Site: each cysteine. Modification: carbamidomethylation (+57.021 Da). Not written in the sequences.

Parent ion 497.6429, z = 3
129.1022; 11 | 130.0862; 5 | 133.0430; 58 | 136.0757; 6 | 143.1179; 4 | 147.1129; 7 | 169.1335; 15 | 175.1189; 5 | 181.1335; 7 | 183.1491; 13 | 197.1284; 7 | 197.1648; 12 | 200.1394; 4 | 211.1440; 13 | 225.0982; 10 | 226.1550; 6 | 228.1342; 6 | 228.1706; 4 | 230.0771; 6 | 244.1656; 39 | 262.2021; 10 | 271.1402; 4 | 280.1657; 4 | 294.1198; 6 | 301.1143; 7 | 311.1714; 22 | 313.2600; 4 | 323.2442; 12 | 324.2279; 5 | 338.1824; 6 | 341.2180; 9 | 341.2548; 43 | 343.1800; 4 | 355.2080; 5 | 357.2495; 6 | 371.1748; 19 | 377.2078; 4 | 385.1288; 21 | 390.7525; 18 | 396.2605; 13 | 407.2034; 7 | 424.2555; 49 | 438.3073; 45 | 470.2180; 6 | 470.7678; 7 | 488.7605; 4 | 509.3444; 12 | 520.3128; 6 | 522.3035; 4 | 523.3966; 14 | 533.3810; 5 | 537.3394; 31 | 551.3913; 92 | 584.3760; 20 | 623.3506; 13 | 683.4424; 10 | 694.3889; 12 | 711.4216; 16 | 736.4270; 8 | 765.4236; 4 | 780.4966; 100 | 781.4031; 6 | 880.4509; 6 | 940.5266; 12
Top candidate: KVIPICPVNLLPK [secure]
Modified residues: only the fixed ones | Calculated mass: 1489.9054 Da | Precursor error: +1.0 ppm | Intensity explained: 77% | Precursor neutral mass: 1489.907 Da | Order taken from the database: K1-V2, N9-L10
Peak assignments:
147.1129  y1
244.1656  y2
357.2495  y3
584.3760  y5
683.4424  y6
780.4966  y7
390.7525  y7 2+
940.5266  y8
470.7678  y8 2+
228.1706  b2
341.2548  b3
438.3073  b4
551.3913  b5
711.4216  b6
129.1022  y1-H2O
130.0862  y1-NH3
226.1550  y2-H2O
211.1440  b2-NH3
323.2442  b3-H2O
324.2279  b3-NH3
533.3810  b5-H2O
694.3889  b6-NH3
313.2600  a3
523.3966  a5
169.1335  int(PV-CO)
197.1284  int(PV)
200.1394  int(NL-CO)
228.1342  int(NL)
311.1714  int(PVN)
341.2180  int(NLL)
371.1748  int(PIC)
424.2555  int(PVNL)
537.3394  int(PVNLL)
133.0430  imm. C(cam)

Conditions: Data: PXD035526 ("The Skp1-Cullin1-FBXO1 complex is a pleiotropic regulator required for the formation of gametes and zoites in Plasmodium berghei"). Biological source: Plasmodium berghei anka. The study examines the role of the SKP1/Cullin1/FBXO1 E3 ubiquitin ligase complex across Plasmodium berghei development. These runs are anti-HA co-immunoprecipitations of HA-tagged complex components (for example RBX1, SKP1, FBXO1, FBXL2, CDPK1) from purified gametocytes or ookinetes, compared with untagged wild-type controls, to identify interacting proteins. The sample: strain: ANKA; extract: anti-HA co-immunoprecipitation.